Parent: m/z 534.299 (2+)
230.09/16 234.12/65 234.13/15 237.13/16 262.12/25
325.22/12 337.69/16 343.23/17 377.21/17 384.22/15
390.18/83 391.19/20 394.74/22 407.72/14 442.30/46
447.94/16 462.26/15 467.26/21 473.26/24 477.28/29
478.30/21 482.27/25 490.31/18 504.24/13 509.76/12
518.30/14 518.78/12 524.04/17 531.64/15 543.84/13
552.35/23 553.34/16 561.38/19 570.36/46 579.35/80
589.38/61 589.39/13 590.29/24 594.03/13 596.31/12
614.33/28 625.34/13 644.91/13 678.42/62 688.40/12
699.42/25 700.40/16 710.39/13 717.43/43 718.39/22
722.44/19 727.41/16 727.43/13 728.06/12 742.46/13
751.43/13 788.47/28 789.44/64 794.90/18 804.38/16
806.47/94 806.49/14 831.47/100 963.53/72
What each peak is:
237.13 y2
478.30 y4
579.35 y5
678.42 y6
806.47 y7
477.28 y8^2
262.12 b2
390.18 b3
590.29 b5
718.39 b6
831.47 b7
788.47 y7-18
789.44 y7-17
394.74 y7-18^2
234.12 a2
325.22 int(TKL-18)
343.23 int(TKL)
442.30 int(VTKL)
Ranking:
* NFQVTKLFA (secure)
Chemical formula: C51H78N12O13
Calculated monoisotopic mass: 1066.5811 Da
Species: Mus musculus
Order not fixed by the main ion series: F8-A9

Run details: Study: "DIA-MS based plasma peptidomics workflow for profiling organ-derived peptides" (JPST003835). Sampled organism(s): Mus musculus. Sample conditions: material: liver; extract: endogenous peptide extract. The peptides under study were measured in the absence of a protease digestion step. Instrument | timsTOF HT.